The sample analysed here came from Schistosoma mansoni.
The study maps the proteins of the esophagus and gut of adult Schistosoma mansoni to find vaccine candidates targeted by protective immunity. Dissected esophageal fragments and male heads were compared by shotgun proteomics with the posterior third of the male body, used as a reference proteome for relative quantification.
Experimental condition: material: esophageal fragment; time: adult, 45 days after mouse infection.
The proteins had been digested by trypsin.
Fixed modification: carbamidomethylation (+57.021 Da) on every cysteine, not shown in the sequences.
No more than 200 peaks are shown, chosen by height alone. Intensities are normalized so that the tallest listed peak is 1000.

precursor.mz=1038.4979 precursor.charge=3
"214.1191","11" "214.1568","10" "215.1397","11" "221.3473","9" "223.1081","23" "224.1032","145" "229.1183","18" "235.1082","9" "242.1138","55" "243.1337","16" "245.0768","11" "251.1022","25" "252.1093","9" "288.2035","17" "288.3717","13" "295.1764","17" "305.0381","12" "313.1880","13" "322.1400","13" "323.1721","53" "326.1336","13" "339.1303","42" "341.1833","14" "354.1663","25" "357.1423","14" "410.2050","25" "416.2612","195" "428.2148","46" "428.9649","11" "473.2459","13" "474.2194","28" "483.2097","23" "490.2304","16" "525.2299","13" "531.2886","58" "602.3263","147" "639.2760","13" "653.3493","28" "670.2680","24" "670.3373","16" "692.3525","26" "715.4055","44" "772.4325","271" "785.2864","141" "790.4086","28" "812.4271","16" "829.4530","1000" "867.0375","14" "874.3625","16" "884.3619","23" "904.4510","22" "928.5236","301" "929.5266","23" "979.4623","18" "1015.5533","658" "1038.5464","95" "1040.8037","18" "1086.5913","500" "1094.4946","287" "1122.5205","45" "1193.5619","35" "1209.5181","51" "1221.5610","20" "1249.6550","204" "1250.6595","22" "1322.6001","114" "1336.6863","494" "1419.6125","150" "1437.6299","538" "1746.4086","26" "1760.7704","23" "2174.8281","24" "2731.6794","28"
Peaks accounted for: y2 +IR at 288.2035 | y3 +Q at 416.2612 | y4 +D at 531.2886 | y5 +A at 602.3263 | y6 +L at 715.4055 | y7 +G at 772.4325 | y8 +G at 829.4530 | y9 +V at 928.5236 | y10 +S at 1015.5533 | y11 +A at 1086.5913 | y12 +Y at 1249.6550 | y13 +S at 1336.6863 | b2 +EV at 229.1183 | b6 at 653.3493 | b7 +H at 790.4086 | b8 +N at 904.4510 | b10 +MS at 1122.5205 | b11 +A at 1193.5619 | b12 +E at 1322.6001 | b13 +D at 1437.6299 | y8-NH3 at 812.4271 | b3-H2O at 326.1336 | b13-H2O at 1419.6125 | b17-NH3 at 1760.7704 | internal VGG at 214.1191 | internal SY-CO at 223.1081 | internal PGS-H2O at 224.1032 | internal YA at 235.1082 | internal PGS at 242.1138 | internal ED at 245.0768 | internal SY at 251.1022 | internal HN at 252.1093 | internal SYA at 322.1400 | internal PGSV at 341.1833 | internal DPGS at 357.1423 | internal LADQ at 428.2148 | internal PLVHNM at 692.3525 | y9+i at 929.5266 | y12+i at 1250.6595
Putative IDs:
1) EVDPLVHNMSAEDPGSVSYASVGGLADQIR: very high, 99%
Calculated mass: 3112.4771 Da
Mass error: -1.7 ppm
Cleavages seen: 20 of 29
Observed mass: 3112.472 Da